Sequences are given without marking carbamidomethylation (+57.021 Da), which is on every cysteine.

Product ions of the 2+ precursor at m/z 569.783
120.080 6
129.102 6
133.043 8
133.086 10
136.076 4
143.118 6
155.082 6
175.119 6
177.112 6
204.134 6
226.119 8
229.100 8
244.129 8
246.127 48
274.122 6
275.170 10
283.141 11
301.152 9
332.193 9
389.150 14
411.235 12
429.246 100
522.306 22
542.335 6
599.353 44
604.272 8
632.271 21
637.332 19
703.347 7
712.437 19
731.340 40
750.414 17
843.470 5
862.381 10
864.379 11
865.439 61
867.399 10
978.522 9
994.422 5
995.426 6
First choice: CLDLDFVTR
Confidence: 99%
Runners-up: nothing close
Mods: only the fixed ones | Monoisotopic mass: 1137.5488 Da | Share of listed intensity explained: 34% | Taxon: Mus musculus | Specificity: one end was not made by the enzyme | Order taken from the database: F6-T8
Peaks accounted for: F immonium 120.080 | a1 133.043 | y1 175.119 | a2 246.127 | b2 274.122 | b3 389.150 | y4 522.306 | y5 637.332 | y6 750.414 | y7 865.439 | y8 978.522

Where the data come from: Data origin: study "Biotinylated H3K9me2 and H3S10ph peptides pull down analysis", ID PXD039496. Origin (species): Mus musculus. Recorded for this sample: strain: EGFP-SSC cell line; material: spermatogonial stem cell lysate; treatment: H3S10ph peptide bait; time: 48 h differentiation co-culture; extract: biotin-streptavidin peptide pull-down, on-bead digest. The digestion used trypsin. Recorded on Orbitrap Fusion Lumos. These are deconvoluted peaks, so an ion of higher charge, the precursor included, can appear at its 1+ m/z.